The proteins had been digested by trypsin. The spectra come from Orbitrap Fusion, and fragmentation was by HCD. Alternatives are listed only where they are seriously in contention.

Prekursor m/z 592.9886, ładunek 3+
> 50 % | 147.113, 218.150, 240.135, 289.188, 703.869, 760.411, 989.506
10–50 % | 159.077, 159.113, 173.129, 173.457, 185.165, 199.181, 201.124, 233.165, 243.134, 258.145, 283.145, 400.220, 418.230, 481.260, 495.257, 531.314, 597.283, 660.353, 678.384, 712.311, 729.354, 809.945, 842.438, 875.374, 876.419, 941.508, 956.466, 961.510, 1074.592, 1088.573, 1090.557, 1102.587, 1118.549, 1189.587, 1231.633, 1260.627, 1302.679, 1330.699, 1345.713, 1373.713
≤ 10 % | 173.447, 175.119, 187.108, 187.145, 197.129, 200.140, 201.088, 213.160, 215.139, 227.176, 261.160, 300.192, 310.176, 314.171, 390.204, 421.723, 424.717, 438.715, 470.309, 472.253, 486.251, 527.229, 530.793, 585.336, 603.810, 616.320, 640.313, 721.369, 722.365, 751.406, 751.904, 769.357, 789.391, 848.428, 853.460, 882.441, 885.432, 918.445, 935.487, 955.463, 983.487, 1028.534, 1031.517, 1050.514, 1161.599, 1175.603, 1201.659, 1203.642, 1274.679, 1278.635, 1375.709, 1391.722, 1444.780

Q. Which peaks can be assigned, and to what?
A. 147.113 is y1 +K | 218.150 is y2 +A | 289.188 is y3 +A | 418.230 is y4 +E | 531.314 is y5 +I | 678.384 is y6 +F | 935.487 is y8 +QE | 1050.514 is y9 +D | 603.810 is y10²⁺ +R | 660.353 is y11²⁺ +I | 703.869 is y12²⁺ +S | 760.411 is y13²⁺ +L | 809.945 is y14²⁺ +V | 853.460 is y15²⁺ +S | 159.077 is b2 +AS | 258.145 is b3 +V | 200.140 is y2-H2O | 201.124 is y2-NH3 | 400.220 is y4-H2O | 1189.587 is y10-NH3 | 1302.679 is y11-NH3 | 751.406 is y13-H2O²⁺ | 751.904 is y13-NH3²⁺ | 240.135 is b3-H2O | 159.113 is internal SV-CO | 185.165 is internal VL-CO | 187.108 is internal SV | 201.088 is internal EA | 213.160 is internal VL | 215.139 is internal IE-CO | 233.165 is internal FI-CO | 243.134 is internal IE | 261.160 is internal FI | 300.192 is internal SVL | 314.171 is internal IEA | 390.204 is internal EFI | 470.309 is internal LSIR | 472.253 is internal SIRD

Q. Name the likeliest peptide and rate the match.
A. ASVLSIRDQEFIEAAK - 0.99

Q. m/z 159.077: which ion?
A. The ion b2 accounts for m/z 159.077: the first 2 residues (AS), charge 1+.

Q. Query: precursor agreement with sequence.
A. Referenced to the computed m/z of 592.9879, the error is +1.2 ppm.

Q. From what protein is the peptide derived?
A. ABC transporter, permease protein (dppC3, D5RBV1), residues 171 to 186.

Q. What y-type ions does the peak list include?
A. y1, y2, y3, y4, y5, y6, y8, y9, y10, y11, y12, y13, y14 and y15.